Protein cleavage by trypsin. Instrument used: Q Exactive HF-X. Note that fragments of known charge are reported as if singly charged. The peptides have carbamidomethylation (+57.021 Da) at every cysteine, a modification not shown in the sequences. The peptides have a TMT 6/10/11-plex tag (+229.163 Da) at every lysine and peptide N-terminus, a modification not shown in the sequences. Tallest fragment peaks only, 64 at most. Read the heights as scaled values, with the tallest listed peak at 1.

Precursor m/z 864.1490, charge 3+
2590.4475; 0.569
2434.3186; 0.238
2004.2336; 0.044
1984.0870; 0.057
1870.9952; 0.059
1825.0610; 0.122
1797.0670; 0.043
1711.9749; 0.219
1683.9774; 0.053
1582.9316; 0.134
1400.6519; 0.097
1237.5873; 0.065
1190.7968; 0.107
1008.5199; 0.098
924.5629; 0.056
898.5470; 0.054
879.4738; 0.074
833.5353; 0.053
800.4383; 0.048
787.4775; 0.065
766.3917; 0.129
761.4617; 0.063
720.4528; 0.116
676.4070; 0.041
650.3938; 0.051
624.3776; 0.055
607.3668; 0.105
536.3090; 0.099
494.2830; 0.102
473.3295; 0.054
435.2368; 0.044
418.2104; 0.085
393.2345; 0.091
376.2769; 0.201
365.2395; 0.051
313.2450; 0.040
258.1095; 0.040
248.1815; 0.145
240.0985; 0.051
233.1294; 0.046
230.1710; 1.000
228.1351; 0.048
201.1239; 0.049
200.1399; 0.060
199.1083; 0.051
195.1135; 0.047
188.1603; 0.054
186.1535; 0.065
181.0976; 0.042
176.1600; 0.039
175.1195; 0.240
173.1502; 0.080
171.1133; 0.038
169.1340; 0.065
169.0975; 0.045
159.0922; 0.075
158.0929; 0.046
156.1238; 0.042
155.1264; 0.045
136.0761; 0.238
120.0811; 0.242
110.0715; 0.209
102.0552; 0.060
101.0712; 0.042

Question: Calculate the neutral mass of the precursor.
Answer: First m/z − 1.00728, then × 3: 2589.425 Da.

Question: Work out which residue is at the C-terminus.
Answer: That is arginine (R).

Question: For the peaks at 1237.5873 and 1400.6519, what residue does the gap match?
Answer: The match is tyrosine (Y): gap 163.0646, residue mass 163.0633.

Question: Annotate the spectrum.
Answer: y(1) +R at 175.1195; y(3) +PY at 435.2368; y(6) +PFS at 766.3917; y(7) +I at 879.4738; y(8) +E at 1008.5199; y(11) +GGD at 1237.5873; y(12) +Y at 1400.6519; y(14) +IK at 1870.9952; y(15) +L at 1984.0870; b(1) +Y at 393.2345; b(2) +T at 494.2830; b(3) +I at 607.3668; b(4) +L at 720.4528; b(5) +I at 833.5353; b(6) +K at 1190.7968; b(10) at 1582.9316; b(11) +E at 1711.9749; b(12) +I at 1825.0610; y(1)-17 at 158.0929; y(3)-17 at 418.2104; a(1) at 365.2395; a(11) at 1683.9774; a(12) at 1797.0670; precursor at 2590.4475; imm(E) at 102.0552; imm(F) at 120.0811; imm(Y) at 136.0761; cleaved tag at 230.1710

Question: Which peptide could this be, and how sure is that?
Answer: YTILIKYGGDEIPFSPYR
Probability correct: 99%

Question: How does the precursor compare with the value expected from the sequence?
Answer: Expected m/z 864.1489; deviation +0.1 ppm.

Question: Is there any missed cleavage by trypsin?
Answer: Missed cleavages: 1; C-terminal to K6.